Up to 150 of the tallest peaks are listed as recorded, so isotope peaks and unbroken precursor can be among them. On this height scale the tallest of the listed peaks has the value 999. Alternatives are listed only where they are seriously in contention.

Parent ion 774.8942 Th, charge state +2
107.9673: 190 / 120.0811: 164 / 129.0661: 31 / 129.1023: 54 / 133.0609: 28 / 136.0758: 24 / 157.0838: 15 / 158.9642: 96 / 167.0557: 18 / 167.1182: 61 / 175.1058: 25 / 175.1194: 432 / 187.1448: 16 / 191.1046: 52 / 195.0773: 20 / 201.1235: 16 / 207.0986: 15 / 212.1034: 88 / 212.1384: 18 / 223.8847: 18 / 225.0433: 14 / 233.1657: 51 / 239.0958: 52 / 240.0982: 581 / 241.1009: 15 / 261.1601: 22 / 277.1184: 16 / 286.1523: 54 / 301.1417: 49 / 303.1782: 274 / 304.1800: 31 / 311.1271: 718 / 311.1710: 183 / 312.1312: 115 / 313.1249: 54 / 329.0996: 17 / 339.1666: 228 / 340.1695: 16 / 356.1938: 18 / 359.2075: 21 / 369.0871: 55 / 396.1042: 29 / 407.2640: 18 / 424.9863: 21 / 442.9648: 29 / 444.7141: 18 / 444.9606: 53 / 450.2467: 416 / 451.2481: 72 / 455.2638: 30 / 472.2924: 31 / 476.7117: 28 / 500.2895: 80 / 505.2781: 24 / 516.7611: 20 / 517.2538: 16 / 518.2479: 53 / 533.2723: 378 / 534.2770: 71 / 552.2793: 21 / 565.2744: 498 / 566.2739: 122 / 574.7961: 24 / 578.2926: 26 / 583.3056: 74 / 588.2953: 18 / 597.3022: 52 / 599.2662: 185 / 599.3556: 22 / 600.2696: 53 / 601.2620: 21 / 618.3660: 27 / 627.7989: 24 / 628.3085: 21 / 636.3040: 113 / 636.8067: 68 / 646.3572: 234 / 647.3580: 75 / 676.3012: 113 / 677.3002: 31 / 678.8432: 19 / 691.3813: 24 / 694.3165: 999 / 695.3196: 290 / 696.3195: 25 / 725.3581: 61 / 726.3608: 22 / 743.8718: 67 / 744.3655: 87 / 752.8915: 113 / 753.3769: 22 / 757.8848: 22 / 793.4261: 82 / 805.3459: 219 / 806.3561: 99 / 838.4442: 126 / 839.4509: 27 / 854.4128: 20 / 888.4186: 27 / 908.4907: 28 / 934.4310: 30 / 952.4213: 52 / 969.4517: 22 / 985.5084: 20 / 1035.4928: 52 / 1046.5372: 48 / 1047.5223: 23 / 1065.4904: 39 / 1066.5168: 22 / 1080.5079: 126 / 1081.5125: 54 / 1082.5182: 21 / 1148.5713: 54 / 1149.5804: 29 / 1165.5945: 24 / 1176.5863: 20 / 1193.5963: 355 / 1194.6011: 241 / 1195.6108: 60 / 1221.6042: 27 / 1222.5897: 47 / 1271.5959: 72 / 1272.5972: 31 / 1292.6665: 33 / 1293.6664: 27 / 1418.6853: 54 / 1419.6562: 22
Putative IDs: {"QQVKIFE[Dehydrated]EDFQR": "90%"}
Mods: dehydration on E7
Calculated monoisotopic mass: 1547.7732 Da
Bonds covered: 9 of 11
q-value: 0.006
From protein: TNFAIP3-interacting protein 1 (TNIP1, Q15025)
Organism: Homo sapiens
Observed mass: 1547.774 Da
Order not shown by the fragments: K4-I5
Fragment ions: y1+ at 175.12 | y2+ at 303.18 | y3+ at 450.25 | y4+ at 565.27 | y5+ at 694.32 | y6+ at 805.35 | y7+ at 952.42 | y7++ at 476.71 | y9+ at 1193.60 | y9++ at 597.30 | y10+ at 1292.67 | b3+ at 356.19 | y2-NH3+ at 286.15 | y5-H2O+ at 676.30 | y9-H2O++ at 588.30 | b2-NH3+ at 240.10 | b3-NH3+ at 339.17 | b7-NH3+ at 838.44 | internal-IF-CO at 233.17 | internal-IF at 261.16 | internal-KIFE[Dehydrated] at 500.29 | imm F at 120.08 | b2-NH3+ M+1 at 241.10 | y2+ M+1 at 304.18 | b3-NH3+ M+1 at 340.17 | y3+ M+1 at 451.25 | y4+ M+1 at 566.27 | y5-H2O+ M+1 at 677.30 | y5+ M+1 at 695.32 | y5+ M+2 at 696.32 | y6+ M+1 at 806.36 | b7-NH3+ M+1 at 839.45 | y9+ M+1 at 1194.60 | y9+ M+2 at 1195.61 | y10+ M+1 at 1293.67

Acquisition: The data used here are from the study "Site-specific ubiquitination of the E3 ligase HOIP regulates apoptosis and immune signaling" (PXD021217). The origin of the sample is Homo sapiens. Enzyme: trypsin. Fragment spectra were generated by HCD and measured on Q Exactive.